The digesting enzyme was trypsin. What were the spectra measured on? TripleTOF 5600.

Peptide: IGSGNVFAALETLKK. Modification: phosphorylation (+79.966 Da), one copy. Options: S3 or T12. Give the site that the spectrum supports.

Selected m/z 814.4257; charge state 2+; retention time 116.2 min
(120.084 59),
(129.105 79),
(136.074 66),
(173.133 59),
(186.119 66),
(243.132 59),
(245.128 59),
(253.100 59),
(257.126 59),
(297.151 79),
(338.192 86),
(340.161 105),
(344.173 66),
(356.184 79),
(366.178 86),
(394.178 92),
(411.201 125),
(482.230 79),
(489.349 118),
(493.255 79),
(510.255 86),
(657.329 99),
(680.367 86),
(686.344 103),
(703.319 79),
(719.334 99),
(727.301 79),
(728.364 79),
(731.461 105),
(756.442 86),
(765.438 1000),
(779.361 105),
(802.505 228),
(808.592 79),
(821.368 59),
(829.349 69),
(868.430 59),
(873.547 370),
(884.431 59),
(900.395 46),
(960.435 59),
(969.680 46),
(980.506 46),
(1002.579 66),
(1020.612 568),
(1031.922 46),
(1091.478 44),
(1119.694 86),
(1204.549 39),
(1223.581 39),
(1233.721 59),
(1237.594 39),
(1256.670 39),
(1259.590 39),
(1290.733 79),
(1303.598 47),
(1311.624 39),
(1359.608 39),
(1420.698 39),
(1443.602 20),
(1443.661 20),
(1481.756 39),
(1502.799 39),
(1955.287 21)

Putting the modification on S3 matches y7 at 802.505, y8 at 873.547 and y9 at 1020.612; putting it on T12 does not. The modification is placed on S3, which gives IGS(ph)GNVFAALETLKK.

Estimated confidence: secure, 99%
Interpreted peaks: 489.349 (y4); 731.461 (y6); 802.505 (y7); 873.547 (y8); 1020.612 (y9); 1119.694 (y10); 1233.721 (y11); 1290.733 (y12); 1481.756 (b14); 1002.579 (y9-H2O); 297.151 (b4-H3PO4); 411.201 (b5-H3PO4); 657.329 (b7-H3PO4); 728.364 (b8-H3PO4); 765.438 (prec-H3PO4^2); 243.132 (LE internal); 120.084 (Imm-F)